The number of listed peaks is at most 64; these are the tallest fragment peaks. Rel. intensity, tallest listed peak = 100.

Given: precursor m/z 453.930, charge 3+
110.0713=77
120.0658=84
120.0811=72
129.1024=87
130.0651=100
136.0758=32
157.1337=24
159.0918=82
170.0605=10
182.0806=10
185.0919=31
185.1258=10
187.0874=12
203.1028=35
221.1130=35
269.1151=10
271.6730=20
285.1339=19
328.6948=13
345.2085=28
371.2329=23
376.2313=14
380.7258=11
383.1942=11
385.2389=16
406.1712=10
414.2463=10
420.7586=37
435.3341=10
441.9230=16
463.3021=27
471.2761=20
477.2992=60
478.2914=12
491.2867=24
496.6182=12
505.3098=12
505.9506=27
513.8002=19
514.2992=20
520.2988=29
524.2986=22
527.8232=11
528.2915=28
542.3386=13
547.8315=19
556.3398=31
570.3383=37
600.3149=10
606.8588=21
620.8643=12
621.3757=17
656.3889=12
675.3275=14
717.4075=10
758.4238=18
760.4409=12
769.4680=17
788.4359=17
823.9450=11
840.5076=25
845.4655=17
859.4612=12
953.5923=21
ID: RAKGDKIAIWTT
Posterior probability: 0.99
Mods: none
Elemental formula: C61H102N18O17
Calculated mass: 1358.7670 Da
Bonds covered: 7 of 11
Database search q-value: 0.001
Stretches of unproven order: R1-D5
Peak identities:
y1	120.0658
Imm-W	159.0918
y2-18	203.1028
y2	221.1130
b6^2+	328.6948
b7-18^2+	376.2313
b7^2+	385.2389
b8^2+	420.7586
b9^2+	477.2992
b5	528.2915
b10^2+	570.3383
b11^2+	620.8643
b6	656.3889
b7	769.4680
b8	840.5076
b9	953.5923

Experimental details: Species in the dataset: Escherichia coli and Homo sapiens. Experimental condition: strain: A549; material: cells. No protease was used to prepare these peptides. Fragmentation was carried out by HCD, with Orbitrap Exploris 480 as the instrument.